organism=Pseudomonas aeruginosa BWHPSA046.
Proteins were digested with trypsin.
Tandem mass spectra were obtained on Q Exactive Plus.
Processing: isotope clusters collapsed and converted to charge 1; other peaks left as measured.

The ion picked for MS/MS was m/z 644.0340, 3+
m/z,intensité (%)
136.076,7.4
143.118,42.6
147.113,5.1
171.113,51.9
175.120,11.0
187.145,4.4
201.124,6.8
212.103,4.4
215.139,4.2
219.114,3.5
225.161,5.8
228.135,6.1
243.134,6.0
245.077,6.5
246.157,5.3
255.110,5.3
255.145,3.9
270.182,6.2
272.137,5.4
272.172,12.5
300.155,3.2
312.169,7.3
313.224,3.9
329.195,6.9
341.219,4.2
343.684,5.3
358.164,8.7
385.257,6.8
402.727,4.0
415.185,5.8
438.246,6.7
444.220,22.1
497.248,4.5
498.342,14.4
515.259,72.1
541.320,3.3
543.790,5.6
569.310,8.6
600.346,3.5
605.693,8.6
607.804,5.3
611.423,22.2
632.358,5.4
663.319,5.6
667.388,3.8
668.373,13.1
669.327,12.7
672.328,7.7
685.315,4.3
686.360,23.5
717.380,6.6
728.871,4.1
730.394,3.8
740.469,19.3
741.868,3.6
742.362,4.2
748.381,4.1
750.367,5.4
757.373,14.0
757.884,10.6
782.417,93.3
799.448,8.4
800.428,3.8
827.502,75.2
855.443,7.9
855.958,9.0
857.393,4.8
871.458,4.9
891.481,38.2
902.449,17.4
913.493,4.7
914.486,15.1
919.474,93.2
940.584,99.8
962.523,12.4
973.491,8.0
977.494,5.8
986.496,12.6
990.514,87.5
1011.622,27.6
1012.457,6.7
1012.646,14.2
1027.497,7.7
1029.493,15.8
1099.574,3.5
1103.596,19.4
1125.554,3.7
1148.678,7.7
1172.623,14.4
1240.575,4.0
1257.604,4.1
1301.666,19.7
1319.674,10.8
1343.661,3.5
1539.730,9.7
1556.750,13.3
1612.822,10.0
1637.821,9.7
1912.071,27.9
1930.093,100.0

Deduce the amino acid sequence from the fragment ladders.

Charge 3+ and m/z 644.0340 put the neutral mass of the precursor at 1929.080 Da.

With water plus a proton (19.018) as the starting point, the y ladder from the C-terminus reads:
y1 175.120: +156.102 = R
y2 272.172: +97.052 = P
y3 385.257: +113.085 = L/I
y4 498.342: +113.085 = L/I
y5 611.423: +113.081 = L/I
y6 740.469: +129.046 = E
y7 827.502: +87.033 = S
y8 940.584: +113.082 = L/I
y9 1011.622: +71.038 = A
y10 1148.678: +137.056 = H
How far from the last y ion to MH+? 781.41 = residues not identified by this step

The b series is read from the N-terminus and starts from a proton (1.007):
b2 272.137: +271.130 = a gap that may be D + R (this step gives no order)
b? 569.310: +297.173 = residues not identified by this step
b? 668.373: +99.063 = V
b? 782.417: +114.044 = N
b? 919.474: +137.057 = H
b? 990.514: +71.040 = A
b? 1103.596: +113.082 = L/I
b? 1319.674: +216.078 = a gap that may be D + T, or E + S (this step gives no order)

What the steps support is [271.130 Da][297.173 Da]VNHALSELLLPR; they leave the rest open. Mass does not tell L from I, so L stands for either.

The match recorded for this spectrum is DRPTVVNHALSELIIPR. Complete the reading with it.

271.130: DR, 271.128 by calculation
297.173: PTV, 297.169 by calculation
Whole peptide: calculated 1929.080 Da, measured 1929.080.

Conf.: 99%
Ions assigned: y1 (175.120), internal TV (201.124), internal EL-28 (215.139), internal EL (243.134), b2-17 (255.110), y2-17 (255.145), b2 (272.137), y2 (272.172), y3 (385.257), y4 (498.342), b10-17^2 (543.790), b5 (569.310), y16^3 (605.693), y5 (611.423), b6 (668.373), y6 (740.469), b7 (782.417), y7 (827.502), a8 (891.481), b8-17 (902.449), b8 (919.474), y8 (940.584), a9 (962.523), b9-17 (973.491), b9 (990.514), y9 (1011.622), b10 (1103.596), y10 (1148.678), b11-18 (1172.623), b12-18 (1301.666), b12 (1319.674), parent (1930.093)